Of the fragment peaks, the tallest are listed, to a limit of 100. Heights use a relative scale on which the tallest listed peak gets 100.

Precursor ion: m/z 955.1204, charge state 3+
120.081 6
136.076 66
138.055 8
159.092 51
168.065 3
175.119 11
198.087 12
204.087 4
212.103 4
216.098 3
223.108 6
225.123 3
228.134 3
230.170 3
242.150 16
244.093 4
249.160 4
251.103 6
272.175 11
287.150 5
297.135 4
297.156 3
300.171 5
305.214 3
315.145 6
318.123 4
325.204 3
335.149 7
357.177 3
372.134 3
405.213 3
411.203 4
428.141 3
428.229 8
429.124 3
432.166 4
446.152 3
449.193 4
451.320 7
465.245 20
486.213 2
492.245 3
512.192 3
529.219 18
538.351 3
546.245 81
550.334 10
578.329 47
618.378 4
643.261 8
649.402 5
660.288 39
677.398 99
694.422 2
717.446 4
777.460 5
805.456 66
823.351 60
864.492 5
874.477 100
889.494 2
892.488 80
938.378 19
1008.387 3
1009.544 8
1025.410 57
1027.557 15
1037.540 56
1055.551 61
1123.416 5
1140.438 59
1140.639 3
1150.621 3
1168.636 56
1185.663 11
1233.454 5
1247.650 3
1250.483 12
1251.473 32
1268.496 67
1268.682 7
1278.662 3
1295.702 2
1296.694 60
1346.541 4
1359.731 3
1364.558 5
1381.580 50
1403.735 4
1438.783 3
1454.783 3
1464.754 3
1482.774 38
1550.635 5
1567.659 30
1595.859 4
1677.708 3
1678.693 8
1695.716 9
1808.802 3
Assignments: {"175.12": "y1 +R", "335.15": "y2 +C[+57.0215]", "449.19": "y3 +N", "546.25": "y4 +P", "660.29": "y5 +N", "823.35": "y6 +Y", "938.38": "y7 +D", "1025.41": "y8 +S", "1140.44": "y9 +D", "1268.50": "y10 +Q", "1381.58": "y11 +L", "1567.66": "y12 +W", "1695.72": "y13 +Q", "1808.80": "y14 +L", "465.25": "b1 +[+304.2071]-C[+57.0215]", "578.33": "b2 +I", "677.40": "b3 +V", "805.46": "b4 +Q", "892.49": "b5 +S", "1055.55": "b6 +Y", "1168.64": "b7 +L", "1296.69": "b8 +Q", "1482.77": "b9 +W", "1595.86": "b10 +L", "318.12": "y2-NH3", "432.17": "y3-NH3", "529.22": "y4-NH3", "643.26": "y5-NH3", "1008.39": "y8-NH3", "1123.42": "y9-NH3", "1250.48": "y10-H2O", "1251.47": "y10-NH3", "1364.56": "y11-NH3", "1550.64": "y12-NH3", "1677.71": "y13-H2O", "1678.69": "y13-NH3", "874.48": "b5-H2O", "1037.54": "b6-H2O", "1150.62": "b7-H2O", "1464.75": "b9-H2O", "550.33": "a2", "649.40": "a3", "777.46": "a4", "864.49": "a5", "1027.56": "a6", "1140.64": "a7", "1454.78": "a9", "198.09": "int QS-H2O", "212.10": "int NP", "216.10": "int QS", "223.11": "int SY-CO", "228.13": "int VQ", "242.15": "int LQ", "244.09": "int QD", "251.10": "int SY", "272.18": "int WL-CO", "287.15": "int QW-CO", "300.17": "int WL", "315.15": "int QW", "357.18": "int LQD", "372.13": "int PNC[+57.0215]", "405.21": "int YLQ", "428.23": "int LQW", "446.15": "int QDSD", "492.25": "int QSYL", "136.08": "immonium Y", "159.09": "immonium W", "305.21": "intact tag"}
Best candidate: [+304.2071]-C[+57.0215]IVQSYLQWLQDSDYNPNC[+57.0215]R
Posterior probability: 99%
Runners-up: none found
Modifications: a TMTpro tag on the N-terminus, carbamidomethylation on C1 and carbamidomethylation on C19; Elemental formula: C118[13C]7H188N32[15N]2O39S2; Calculated monoisotopic mass: 2862.3390 Da; Precursor error: +0.1 ppm; Explained intensity: 92%; Measured neutral mass: 2862.339 Da; Residues the ladder does not order: none

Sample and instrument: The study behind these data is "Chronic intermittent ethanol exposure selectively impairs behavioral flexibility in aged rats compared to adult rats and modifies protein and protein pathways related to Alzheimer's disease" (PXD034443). Source organism: Rattus norvegicus. Proteolysis was carried out with trypsin. These spectra were measured on Q Exactive HF.